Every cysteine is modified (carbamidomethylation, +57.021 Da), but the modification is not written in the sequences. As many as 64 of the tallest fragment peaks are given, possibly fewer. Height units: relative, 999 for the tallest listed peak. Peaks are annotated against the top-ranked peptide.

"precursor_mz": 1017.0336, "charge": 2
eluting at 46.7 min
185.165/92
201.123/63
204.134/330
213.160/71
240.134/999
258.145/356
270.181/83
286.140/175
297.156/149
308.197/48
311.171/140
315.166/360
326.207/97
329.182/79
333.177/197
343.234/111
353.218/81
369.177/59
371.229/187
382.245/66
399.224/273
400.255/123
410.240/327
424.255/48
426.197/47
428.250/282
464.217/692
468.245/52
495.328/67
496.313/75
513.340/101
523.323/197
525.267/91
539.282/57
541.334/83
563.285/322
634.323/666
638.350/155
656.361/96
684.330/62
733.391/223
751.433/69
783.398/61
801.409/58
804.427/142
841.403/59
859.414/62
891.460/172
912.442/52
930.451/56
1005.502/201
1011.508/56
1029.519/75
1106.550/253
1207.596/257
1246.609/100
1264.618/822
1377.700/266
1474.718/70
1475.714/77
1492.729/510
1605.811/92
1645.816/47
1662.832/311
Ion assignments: 204.134 [y2 +GK] | 333.177 [y3 +E] | 464.217 [y4 +M] | 563.285 [y5 +V] | 634.323 [y6 +A] | 733.391 [y7 +V] | 804.427 [y8 +A] | 891.460 [y9 +S] | 1005.502 [y10 +N] | 1106.550 [y11 +T] | 1207.596 [y12 +T] | 1264.618 [y13 +G] | 1377.700 [y14 +L] | 1492.729 [y15 +D] | 1605.811 [y16 +I] | 1662.832 [y17 +G] | 258.145 [b3 +GTV] | 371.229 [b4 +I] | 428.250 [b5 +G] | 541.334 [b6 +I] | 656.361 [b7 +D] | 315.166 [y3-H2O] | 1246.609 [y13-H2O] | 1474.718 [y15-H2O] | 1475.714 [y15-NH3] | 1645.816 [y17-NH3] | 240.134 [b3-H2O] | 353.218 [b4-H2O] | 410.240 [b5-H2O] | 523.323 [b6-H2O] | 638.350 [b7-H2O] | 751.433 [b8-H2O] | 343.234 [a4] | 400.255 [a5] | 513.340 [a6] | 185.165 [int. VI-CO] | 201.123 [int. TV] | 213.160 [int. VI] | 270.181 [int. VIG] | 286.140 [int. GID] | 329.182 [int. SAVA] | 399.224 [int. IGID]
Suggested sequence: GTVIGIDLGTTNSAVAVMEGK - secure
Molecular formula: C86H149N23O31S
Precursor mass error: +0.8 ppm
Matched intensity: 87%
Backbone bonds with an ion: 17 of 20
Protein: Iron-sulfur cluster biogenesis chaperone, mitochondrial (CTHT_0033740, G0S5V3)
Position in protein: 41-61
Measured neutral mass: 2032.053 Da

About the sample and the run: Taxonomy: Thermochaetoides thermophila. The sample: material: purified mitochondrial complex I. The digest was prepared with trypsin. Instrument: Orbitrap Fusion Lumos, HCD.